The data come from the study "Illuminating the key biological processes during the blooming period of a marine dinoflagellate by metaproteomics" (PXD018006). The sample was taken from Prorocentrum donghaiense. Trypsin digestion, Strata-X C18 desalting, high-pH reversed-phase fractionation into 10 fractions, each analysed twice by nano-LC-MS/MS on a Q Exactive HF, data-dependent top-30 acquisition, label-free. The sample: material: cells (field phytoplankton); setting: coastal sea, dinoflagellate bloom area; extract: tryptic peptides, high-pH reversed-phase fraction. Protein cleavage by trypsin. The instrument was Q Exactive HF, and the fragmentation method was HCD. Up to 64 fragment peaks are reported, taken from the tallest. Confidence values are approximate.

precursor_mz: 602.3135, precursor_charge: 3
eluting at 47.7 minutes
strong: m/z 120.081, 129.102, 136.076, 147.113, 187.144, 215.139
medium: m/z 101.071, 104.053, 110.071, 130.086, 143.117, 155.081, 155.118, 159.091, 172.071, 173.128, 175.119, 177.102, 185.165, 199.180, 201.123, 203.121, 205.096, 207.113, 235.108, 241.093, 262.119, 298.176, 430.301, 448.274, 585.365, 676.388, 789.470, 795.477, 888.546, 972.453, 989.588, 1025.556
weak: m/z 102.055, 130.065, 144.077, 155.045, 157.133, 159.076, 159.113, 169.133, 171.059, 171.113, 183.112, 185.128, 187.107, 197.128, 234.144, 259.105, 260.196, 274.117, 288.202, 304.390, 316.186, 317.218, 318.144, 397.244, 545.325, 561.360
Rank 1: NGSFGFGITEHIDLGIK
Probability correct: 0.99
Modifications: none
Chemical formula: C82H125N21O25
Monoisotopic mass: 1803.9155 Da
Precursor error: +1.7 ppm
Bonds covered: 9 of 16
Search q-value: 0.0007
Neutral mass: 1803.919 Da
Order taken from the database: N1-G2, F4-I8, T9-E10, H11-I12
Fragment ions:
120.081,immonium F
129.102,y1-H2O
147.113,y1
130.086,y1-NH3
172.071,b2
110.071,immonium H
430.301,y4
241.093,b3-H2O
1025.556,y9
262.119,GFG internal
795.477,y7
259.105,b3
317.218,y3
144.077,a2
260.196,y2
545.325,y5
102.055,immonium E
159.113,y3^2+
155.045,b2-NH3